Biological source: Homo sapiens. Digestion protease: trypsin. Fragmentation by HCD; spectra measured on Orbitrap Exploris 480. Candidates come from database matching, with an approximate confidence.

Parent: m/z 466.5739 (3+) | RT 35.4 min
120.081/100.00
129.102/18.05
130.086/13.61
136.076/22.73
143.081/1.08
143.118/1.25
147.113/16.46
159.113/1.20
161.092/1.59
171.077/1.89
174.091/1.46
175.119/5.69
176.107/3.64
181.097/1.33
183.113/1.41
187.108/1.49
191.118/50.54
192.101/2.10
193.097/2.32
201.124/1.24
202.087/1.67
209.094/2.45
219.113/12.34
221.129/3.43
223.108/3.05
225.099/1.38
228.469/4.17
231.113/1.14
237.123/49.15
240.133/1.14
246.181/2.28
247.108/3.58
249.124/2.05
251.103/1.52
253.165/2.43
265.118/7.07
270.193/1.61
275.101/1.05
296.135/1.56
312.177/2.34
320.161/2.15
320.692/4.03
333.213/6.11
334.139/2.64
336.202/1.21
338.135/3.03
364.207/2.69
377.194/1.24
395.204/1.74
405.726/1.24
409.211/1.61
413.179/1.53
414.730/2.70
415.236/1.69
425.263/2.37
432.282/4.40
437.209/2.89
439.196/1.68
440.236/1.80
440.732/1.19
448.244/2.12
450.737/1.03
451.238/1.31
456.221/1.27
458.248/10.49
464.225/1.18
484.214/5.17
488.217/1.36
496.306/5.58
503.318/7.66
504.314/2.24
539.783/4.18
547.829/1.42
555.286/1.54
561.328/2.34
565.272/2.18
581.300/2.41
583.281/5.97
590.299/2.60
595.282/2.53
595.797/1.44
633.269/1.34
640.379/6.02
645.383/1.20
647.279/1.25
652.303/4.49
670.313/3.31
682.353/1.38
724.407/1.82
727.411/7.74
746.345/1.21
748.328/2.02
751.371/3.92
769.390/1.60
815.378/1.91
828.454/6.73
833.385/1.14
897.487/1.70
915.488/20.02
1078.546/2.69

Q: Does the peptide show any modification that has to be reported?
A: Negative.

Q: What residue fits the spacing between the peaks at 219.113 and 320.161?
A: The residue mass of threonine (T) is 101.048, which matches the gap of 101.048.

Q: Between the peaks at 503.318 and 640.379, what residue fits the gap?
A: For a gap of 137.061, the match is histidine (H), with residue mass 137.059.

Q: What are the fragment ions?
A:
mz,ion
147.113,y1
246.181,y2
333.213,y3
432.282,y4
503.318,y5
640.379,y6
320.692,y6^2
727.411,y7
364.207,y7^2
828.454,y8
414.730,y8^2
915.488,y9
458.248,y9^2
1078.546,y10
539.783,y10^2
590.299,y11^2
219.113,b2
320.161,b3
129.102,y1-H2O
130.086,y1-NH3
312.177,y6-NH3^2
405.726,y8-H2O^2
897.487,y9-H2O
581.300,y11-H2O^2
439.196,b8-H2O^2
191.118,a2
159.113,VS-CO internal
187.108,VS internal
221.129,FT-CO internal
223.108,YS-CO internal
225.099,SH internal
231.113,FT-H2O internal
237.123,TY-CO internal
247.108,TY-H2O internal
249.124,FT internal
251.103,YS internal
265.118,TY internal
296.135,SHA internal
395.204,SHAV internal
413.179,STSH internal
120.081,Imm-F
136.076,Imm-Y

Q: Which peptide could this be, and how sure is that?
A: AFTYSTSHAVSVK
Estimated confidence: very strong, 99%

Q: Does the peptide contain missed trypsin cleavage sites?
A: There are none.

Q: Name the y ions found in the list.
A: y1, y2, y3, y4, y5, y6, y7, y8, y9, y10 and y11.